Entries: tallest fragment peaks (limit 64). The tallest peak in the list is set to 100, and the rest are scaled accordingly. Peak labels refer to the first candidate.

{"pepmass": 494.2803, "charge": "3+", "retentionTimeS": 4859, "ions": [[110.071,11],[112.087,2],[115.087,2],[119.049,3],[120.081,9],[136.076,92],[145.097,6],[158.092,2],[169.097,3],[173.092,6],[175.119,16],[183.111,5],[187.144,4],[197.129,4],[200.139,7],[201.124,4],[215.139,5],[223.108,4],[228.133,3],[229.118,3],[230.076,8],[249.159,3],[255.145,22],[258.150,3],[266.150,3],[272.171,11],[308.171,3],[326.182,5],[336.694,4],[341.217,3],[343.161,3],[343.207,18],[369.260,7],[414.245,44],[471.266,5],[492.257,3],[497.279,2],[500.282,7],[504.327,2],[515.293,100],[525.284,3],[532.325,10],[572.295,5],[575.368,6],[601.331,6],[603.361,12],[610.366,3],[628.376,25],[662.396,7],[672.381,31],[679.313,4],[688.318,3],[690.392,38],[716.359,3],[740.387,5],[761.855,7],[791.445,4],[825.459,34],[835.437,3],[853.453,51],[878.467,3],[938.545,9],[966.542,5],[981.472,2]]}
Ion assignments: 112.087 is Imm-R-NH3; 120.081 is b2-NH3(2+); 136.076 is Imm-Y; 145.097 is internal-TA-CO; 158.092 is y1-NH3; 169.097 is internal-AP; 173.092 is internal-TA; 175.119 is y1; 187.144 is internal-IT-CO; 197.129 is internal-IT-H2O; 215.139 is internal-IT; 255.145 is y2-NH3; 258.150 is y5(2+); 272.171 is y2; 326.182 is y3-NH3; 336.694 is b6-H2O(2+); 343.207 is y3; 369.260 is b3; 414.245 is y4; 497.279 is y5-H2O; 504.327 is a4; 515.293 is y5; 532.325 is b4; 575.368 is a5; 603.361 is b5; 610.366 is y6-H2O; 628.376 is y6; 662.396 is a6; 672.381 is b6-H2O; 690.392 is b6; 791.445 is y7; 825.459 is a7; 835.437 is b7-H2O; 853.453 is b7; 878.467 is y8; 938.545 is a8; 966.542 is b8
Match: RVLYASYITAAPR
Match confidence: 99%
Other candidates: none
Modified residues: none | Elemental formula: C68H109N19O18 | Monoisotopic mass: 1479.8198 Da | Intensity explained: 84% | Bonds covered: 10 of 12 | Residues the ladder does not order: R1-L3
Probably mixed in: LDNLFEQHQHDTPLDR, 4+, precursor 495.24. Ions: 229.118 is b2; 343.161 is b3; 500.282 is y4; 601.331 is y5; 716.359 is y6; 981.472 is y8

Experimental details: The analysed material came from Aedes aegypti aegypti. Cleaved with trypsin. The experiment used Q Exactive Plus as its mass spectrometer.